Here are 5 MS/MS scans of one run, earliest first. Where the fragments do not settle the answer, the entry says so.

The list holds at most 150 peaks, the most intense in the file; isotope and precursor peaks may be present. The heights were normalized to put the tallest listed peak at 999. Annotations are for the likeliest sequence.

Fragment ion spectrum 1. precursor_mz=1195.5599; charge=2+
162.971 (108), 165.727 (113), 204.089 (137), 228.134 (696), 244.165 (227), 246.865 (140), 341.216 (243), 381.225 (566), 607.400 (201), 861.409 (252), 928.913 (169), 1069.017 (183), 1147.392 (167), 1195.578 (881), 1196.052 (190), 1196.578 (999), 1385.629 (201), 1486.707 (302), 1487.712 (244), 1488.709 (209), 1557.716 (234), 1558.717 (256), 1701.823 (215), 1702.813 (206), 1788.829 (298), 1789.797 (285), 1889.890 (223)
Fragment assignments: nothing assigned
Top hit: no confident match

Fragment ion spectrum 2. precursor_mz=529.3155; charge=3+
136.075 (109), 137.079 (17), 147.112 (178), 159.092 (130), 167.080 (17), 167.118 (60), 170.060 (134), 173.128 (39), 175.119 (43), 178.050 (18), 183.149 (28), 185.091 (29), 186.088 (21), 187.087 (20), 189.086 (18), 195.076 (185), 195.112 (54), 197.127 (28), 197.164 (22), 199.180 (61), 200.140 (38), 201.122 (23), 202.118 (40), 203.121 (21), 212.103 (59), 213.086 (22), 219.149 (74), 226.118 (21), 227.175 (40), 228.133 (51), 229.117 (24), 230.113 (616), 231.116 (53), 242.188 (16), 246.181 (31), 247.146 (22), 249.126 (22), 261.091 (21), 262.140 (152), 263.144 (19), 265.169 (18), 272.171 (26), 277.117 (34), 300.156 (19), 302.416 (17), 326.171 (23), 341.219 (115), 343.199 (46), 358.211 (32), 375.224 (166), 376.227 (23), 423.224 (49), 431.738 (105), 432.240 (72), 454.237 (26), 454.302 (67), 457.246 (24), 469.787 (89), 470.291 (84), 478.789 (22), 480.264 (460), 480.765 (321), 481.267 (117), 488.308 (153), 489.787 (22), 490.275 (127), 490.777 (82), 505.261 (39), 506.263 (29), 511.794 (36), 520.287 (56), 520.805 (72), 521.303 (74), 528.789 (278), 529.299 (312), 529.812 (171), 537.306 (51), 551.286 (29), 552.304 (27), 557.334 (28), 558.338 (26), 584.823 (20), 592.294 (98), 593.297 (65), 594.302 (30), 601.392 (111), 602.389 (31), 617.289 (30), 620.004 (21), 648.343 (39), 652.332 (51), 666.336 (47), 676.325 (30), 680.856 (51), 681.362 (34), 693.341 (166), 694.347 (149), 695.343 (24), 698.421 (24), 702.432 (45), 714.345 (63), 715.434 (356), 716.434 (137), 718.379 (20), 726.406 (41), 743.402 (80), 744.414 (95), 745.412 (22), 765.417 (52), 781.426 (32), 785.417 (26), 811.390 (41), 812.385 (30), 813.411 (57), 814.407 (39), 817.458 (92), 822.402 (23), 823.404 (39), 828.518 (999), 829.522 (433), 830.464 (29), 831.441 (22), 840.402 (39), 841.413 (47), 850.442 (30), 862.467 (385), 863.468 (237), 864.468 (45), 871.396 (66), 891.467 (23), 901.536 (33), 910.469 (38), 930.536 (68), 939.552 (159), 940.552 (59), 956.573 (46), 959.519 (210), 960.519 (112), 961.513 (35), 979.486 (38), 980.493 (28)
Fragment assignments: nothing assigned
Top hit: no peptide assigned

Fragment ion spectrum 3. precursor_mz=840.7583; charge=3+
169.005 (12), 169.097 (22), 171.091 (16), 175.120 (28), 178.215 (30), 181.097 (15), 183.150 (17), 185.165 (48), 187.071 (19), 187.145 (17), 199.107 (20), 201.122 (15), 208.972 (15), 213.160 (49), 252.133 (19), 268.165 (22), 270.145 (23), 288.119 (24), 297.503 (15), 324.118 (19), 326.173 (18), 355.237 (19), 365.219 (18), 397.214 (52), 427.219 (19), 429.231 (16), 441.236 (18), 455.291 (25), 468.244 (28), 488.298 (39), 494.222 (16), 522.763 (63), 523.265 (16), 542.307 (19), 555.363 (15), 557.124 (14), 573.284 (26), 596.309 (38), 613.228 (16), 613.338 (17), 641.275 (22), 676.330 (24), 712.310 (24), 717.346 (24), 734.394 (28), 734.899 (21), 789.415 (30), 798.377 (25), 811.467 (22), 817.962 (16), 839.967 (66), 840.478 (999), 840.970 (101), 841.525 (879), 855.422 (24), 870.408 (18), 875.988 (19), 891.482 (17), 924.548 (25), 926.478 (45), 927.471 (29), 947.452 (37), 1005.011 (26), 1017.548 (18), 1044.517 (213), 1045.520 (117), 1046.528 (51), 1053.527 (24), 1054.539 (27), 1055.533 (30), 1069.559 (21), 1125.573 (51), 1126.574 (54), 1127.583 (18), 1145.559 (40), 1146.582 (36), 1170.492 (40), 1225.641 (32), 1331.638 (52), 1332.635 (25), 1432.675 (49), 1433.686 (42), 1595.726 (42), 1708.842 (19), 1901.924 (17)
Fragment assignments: nothing assigned
Top hit: no reliable match

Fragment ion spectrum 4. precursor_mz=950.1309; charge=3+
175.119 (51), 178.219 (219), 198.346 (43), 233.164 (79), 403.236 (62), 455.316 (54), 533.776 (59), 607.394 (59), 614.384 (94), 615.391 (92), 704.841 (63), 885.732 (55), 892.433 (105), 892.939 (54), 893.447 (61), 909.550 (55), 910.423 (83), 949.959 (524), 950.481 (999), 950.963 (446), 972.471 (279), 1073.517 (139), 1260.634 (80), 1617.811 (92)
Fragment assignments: nothing assigned
Top hit: no reliable match

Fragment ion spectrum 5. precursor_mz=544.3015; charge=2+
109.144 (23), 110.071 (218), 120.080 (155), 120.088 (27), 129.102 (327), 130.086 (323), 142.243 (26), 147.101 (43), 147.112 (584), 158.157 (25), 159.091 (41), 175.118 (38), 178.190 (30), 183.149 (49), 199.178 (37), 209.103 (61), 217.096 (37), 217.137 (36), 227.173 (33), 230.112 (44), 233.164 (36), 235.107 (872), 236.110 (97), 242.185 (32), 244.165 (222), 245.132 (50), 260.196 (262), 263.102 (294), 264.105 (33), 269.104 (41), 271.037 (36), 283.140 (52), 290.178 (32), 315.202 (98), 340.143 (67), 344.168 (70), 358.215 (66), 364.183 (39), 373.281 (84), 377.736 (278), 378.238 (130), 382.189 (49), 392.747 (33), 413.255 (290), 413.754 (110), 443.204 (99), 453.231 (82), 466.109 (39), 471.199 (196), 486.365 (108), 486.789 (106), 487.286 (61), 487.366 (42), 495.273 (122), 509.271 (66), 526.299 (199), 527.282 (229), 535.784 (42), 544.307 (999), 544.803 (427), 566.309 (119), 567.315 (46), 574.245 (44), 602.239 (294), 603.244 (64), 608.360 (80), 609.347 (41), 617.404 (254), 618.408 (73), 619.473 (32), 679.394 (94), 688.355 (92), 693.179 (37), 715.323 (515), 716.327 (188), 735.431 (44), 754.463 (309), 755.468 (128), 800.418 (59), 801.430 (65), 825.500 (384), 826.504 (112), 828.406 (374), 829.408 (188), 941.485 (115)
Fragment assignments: nothing assigned
Top hit: none found

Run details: Sample source (organism): Homo sapiens. Sample conditions: material: retinal pigment epithelium, organelle-enriched fraction; clinical group: no AMD (Minnesota Grading System stage 1). The enzyme used for digestion was trypsin. Note that the instrument was Orbitrap Fusion Lumos.